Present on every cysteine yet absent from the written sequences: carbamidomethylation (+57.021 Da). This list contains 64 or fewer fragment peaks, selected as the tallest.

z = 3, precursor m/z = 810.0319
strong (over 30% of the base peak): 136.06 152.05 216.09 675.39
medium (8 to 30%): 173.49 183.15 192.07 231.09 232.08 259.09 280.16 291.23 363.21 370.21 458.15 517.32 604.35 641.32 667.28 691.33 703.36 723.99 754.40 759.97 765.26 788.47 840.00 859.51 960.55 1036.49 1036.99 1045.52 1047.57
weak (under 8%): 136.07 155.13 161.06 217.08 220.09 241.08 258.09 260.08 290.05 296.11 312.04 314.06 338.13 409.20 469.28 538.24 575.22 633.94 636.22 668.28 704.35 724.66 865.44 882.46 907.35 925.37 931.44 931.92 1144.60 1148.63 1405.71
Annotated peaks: 675.39 (y_6) | 788.47 (y_7) | 703.36 (y_13(2+)) | 604.35 (y_5) | 667.28 (b_6-98) | 765.26 (b_6) | 517.32 (y_4) | 859.51 (y_8) | 1036.99 (y_19-98(2+) 13C) | 960.55 (y_9) | 1047.57 (y_10) | 231.09 (a_2) | 723.99 (y_19(3+)) | 259.09 (b_2) | 1036.49 (y_19-98(2+)) | 363.21 (internal PEK[+8.0142]) | 291.23 (y_2) | 668.28 (b_6-98 13C) | 1148.63 (y_11) | 241.08 (b_2-18) | 931.44 (y_17-98(2+)) | 338.13 (b_3-18) | 1405.71 (y_13) | 155.13 (y_1) | 636.22 (b_5) | 925.37 (b_8-98) | 538.24 (b_5-98)
Hits:
1. EEPLS[+79.9663]EEEPCTSTAIASPEK[+8.0142]K[+8.0142], very high, 99%
Protein: Nucleolar protein 58 (NOP58, Q9Y2X3)
Organism: Homo sapiens
Observed mass: 2427.074 Da
Order taken from the database: P3-S5, P9-C10, P18-E19

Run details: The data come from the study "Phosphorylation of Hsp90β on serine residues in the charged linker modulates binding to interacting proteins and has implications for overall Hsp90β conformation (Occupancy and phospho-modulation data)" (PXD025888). The sample was obtained from Homo sapiens. The experiment used Orbitrap Fusion as its mass spectrometer.